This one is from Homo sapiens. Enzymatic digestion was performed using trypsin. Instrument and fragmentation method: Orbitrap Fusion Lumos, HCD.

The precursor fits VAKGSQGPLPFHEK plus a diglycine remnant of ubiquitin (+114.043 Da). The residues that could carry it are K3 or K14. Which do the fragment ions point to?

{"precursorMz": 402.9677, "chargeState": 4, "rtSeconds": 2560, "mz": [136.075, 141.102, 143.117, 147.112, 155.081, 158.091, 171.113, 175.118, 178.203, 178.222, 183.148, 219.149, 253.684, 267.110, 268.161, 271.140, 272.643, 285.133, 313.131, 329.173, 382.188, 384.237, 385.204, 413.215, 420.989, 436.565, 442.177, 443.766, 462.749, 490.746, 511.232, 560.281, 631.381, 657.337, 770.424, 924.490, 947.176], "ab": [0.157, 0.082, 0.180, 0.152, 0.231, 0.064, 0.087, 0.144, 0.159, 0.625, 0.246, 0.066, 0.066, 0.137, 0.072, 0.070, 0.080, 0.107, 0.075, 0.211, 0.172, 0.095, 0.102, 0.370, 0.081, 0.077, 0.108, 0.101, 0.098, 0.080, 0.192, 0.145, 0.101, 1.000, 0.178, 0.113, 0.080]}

Assigned site K3: VAK[GG]GSQGPLPFHEK. Judged by y(5) 2+ at 329.173, y(3) at 413.215 and y(5) at 657.337, the fit is to K3 and not to K14.

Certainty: high, 99%
Interpreted peaks: 143.117: a(2), 147.112: y(1), 155.081: int GP, 171.113: b(2), 267.110: int HE, 285.133: int FH, 329.173: y(5) 2+, 382.188: int PFH, 413.215: y(3), 462.749: y(8) 2+, 511.232: int PFHE, 560.281: y(4), 657.337: y(5), 770.424: y(6), 924.490: y(8)